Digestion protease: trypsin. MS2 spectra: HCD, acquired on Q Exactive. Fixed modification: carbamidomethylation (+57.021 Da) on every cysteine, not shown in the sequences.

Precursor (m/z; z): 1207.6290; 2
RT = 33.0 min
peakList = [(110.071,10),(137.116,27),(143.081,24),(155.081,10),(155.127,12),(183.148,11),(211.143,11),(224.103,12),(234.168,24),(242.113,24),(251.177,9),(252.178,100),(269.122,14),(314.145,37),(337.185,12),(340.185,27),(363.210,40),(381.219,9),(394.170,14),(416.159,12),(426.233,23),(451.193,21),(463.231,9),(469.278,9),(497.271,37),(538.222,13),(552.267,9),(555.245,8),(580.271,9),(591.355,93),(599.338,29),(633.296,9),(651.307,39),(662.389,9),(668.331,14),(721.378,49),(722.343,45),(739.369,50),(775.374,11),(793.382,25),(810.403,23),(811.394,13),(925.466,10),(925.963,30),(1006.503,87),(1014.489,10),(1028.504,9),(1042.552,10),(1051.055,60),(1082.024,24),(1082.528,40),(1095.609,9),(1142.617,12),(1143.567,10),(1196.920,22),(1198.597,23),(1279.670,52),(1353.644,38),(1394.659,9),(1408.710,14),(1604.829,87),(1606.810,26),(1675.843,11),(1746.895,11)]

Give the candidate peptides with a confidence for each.
AAGNPGSLAAPIDHK[+8.0142]PCSAPLEPK[+8.0142]
Estimated confidence: confident, 99%

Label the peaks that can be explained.
110.071 is imm H, 137.116 is y1-H2O, 143.081 is b2, 155.081 is int PG, 155.127 is y1, 183.148 is int PI-CO, 211.143 is int PI, 224.103 is int PGS-H2O, 234.168 is y2-H2O, 242.113 is int PGS, 252.178 is y2, 269.122 is int GNP, 314.145 is b4, 340.185 is int PLE, 363.210 is y3-H2O, 381.219 is y3, 394.170 is b5-NH3, 416.159 is int PCSA, 426.233 is int PGSLA, 451.193 is b6-NH3, 497.271 is int PGSLAA, 538.222 is b7-NH3, 555.245 is b7, 591.355 is y5, 599.338 is int PIDHK[+8.0142], 651.307 is b8-NH3, 662.389 is y6, 668.331 is b8, 722.343 is b9-NH3, 739.369 is b9, 793.382 is b10-NH3, 810.403 is b10, 1006.503 is y9, 1042.552 is y20-NH3 2+, 1051.055 is y20 2+, 1082.024 is b22 2+, 1082.528 is b22 2+ 13C, 1142.617 is y10, 1198.597 is precursor-H2O 2+, 1279.670 is y11, 1408.710 is b15, 1604.829 is y14, 1675.843 is y15, 1746.895 is y16

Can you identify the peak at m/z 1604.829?
The ion y14 accounts for m/z 1604.829: the last 14 residues (PIDHKPCSAPLEPK), charge 1+.